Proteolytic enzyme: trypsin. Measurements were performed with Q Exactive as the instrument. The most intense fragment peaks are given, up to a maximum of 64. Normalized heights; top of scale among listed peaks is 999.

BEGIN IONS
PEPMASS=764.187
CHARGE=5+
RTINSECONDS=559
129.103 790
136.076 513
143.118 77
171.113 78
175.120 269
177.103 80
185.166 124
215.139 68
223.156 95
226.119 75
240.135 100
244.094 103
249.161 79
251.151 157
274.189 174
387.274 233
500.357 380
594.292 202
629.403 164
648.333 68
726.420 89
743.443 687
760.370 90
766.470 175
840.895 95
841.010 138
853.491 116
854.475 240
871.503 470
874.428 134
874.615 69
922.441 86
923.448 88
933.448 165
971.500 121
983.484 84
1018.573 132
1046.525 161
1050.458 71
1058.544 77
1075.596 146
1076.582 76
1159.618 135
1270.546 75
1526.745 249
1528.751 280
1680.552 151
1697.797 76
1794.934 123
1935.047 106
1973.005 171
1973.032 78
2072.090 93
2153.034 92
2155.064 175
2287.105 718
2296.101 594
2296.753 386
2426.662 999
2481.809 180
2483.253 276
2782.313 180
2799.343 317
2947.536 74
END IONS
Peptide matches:
  HLVDEPQNLIKQNCDQFEKLGEYGFQNELIVR, confident
PTMs: none; Chemical formula: C169H262N46O53S; Calculated mass: 3815.8941 Da; Cleavages seen: 16 of 31; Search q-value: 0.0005; Neutral mass: 3815.899 Da; Order taken from the database: H1-L2, V3-E5, P6-N8, K11-D15, Q16-F17, E18-Y23
Labelled peaks:
- y1, 175.120
- y2, 274.189
- y3, 387.274
- y4, 500.357
- y5, 629.403
- y6, 743.443
- y7, 871.503
- y8, 1018.573
- y9, 1075.596
- y15, 1794.934
- b2, 251.151
- b5, 594.292
- b8, 933.448
- b9, 1046.525
- b10, 1159.618
- b15++, 874.428
- b24, 2799.343
- y6-NH3, 726.420
- y7-H2O, 853.491
- y7-NH3, 854.475
- b24-NH3, 2782.313
- b26-H2O++, 1528.751
- a2, 223.156
- int LG-CO, 143.118
- int LG, 171.113
- int PQ, 226.119
- int DQ, 244.094
- imm(Y), 136.076